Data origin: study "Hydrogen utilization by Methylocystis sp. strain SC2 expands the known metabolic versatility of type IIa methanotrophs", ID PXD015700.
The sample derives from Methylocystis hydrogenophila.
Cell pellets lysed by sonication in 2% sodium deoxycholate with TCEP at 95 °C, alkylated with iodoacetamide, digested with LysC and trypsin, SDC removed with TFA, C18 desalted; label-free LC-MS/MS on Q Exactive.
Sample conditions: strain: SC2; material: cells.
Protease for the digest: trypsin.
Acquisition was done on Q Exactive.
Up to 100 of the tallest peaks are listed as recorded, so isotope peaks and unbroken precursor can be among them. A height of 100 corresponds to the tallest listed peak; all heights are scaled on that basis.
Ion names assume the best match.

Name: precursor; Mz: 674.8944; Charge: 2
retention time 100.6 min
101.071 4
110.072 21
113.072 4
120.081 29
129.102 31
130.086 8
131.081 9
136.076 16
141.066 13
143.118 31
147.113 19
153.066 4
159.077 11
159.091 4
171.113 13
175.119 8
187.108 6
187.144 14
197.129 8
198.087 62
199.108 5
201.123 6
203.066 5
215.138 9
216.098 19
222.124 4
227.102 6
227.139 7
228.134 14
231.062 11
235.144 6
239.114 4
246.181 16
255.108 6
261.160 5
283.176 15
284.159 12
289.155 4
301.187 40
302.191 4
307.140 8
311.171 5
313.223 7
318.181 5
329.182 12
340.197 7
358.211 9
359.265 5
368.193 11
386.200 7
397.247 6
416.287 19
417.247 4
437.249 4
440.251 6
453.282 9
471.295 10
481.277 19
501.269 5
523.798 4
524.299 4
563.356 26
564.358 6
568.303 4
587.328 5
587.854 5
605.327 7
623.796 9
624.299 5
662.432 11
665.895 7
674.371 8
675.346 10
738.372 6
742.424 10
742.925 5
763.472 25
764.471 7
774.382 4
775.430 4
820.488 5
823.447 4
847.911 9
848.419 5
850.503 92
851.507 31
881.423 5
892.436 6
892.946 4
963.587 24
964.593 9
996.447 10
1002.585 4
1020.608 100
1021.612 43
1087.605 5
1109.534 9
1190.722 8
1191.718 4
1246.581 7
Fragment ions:
mz,ion
120.081,imm(F)
129.102,y1-H2O
130.086,y1-NH3
131.081,a2
141.066,b2-H2O
143.118,internal GL-CO
147.113,y1
159.077,b2
171.113,internal GL
198.087,b3-H2O
201.123,internal LS
216.098,b3
228.134,internal GLG
246.181,y2
301.187,a4
302.191,a4 isotope
311.171,b4-H2O
318.181,internal FGI
329.182,b4
358.211,a5
359.265,y3
368.193,b5-H2O
386.200,b5
416.287,y4
417.247,internal VFGI
481.277,b6-H2O
563.356,y5
564.358,y5 isotope
568.303,b7-H2O
665.895,precursor-H2O 2+
763.472,y7
764.471,y7 isotope
850.503,y8
851.507,y8 isotope
963.587,y9
964.593,y9 isotope
1020.608,y10
1021.612,y10 isotope
1190.722,y12
1191.718,y12 isotope
Sequence: GTGLGLSTVFGIVK
Probability correct: 99%
Mods: none
Monoisotopic mass: 1347.7762 Da
Share of listed intensity explained: 66%
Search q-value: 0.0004
Order not shown by the fragments: G1-T2, T8-V9
Further peaks fit a co-eluting peptide: DDVFTSIHIDEFEVMAR (3+, m/z 675.32): y1 175.119, b2 231.062, y7 881.423, y8 996.447, y9 1109.534, y10 1246.581